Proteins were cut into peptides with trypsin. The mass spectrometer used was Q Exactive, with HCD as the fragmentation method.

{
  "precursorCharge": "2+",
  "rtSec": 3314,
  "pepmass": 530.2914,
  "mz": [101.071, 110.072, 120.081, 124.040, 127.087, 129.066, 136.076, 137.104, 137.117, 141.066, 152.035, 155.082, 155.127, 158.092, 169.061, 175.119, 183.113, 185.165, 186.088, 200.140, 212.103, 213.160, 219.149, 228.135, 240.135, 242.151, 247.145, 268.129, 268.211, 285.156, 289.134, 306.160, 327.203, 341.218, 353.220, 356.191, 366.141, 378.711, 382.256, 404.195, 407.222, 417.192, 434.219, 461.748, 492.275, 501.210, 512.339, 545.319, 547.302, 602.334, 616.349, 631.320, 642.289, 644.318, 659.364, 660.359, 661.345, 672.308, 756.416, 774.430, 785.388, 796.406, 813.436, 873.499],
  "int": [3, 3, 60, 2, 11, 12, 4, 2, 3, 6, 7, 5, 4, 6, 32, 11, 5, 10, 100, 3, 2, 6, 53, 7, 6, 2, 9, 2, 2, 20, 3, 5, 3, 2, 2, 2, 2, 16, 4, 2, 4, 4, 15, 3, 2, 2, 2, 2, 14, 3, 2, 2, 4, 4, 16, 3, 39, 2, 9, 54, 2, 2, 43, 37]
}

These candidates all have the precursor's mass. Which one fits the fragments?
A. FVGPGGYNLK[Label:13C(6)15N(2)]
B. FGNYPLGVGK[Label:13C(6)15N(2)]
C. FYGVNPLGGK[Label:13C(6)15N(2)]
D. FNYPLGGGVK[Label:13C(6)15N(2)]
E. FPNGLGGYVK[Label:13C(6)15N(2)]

A - FVGPGGYNLK[Label:13C(6)15N(2)].

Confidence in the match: 99%
Matched peaks: 120.08 -> immonium F; 219.15 -> a2; 813.44 -> y8; 659.36 -> y6; 378.71 -> y7(2+); 247.15 -> b2; 756.42 -> y7; 155.13 -> y1; 407.22 -> y8(2+); 382.26 -> y3; 136.08 -> immonium Y; 137.12 -> y1-H2O; 602.33 -> y5; 796.41 -> y8-NH3; 545.32 -> y4; 268.21 -> y2; 212.10 -> int. GPG
Looks chimeric with: GQVLNIQMR, 2+, precursor 529.79. Ions: 175.12 -> y1; 186.09 -> b2; 285.16 -> b3; 306.16 -> y2; 434.22 -> y3; 547.30 -> y4; 661.35 -> y5; 774.43 -> y6; 873.50 -> y7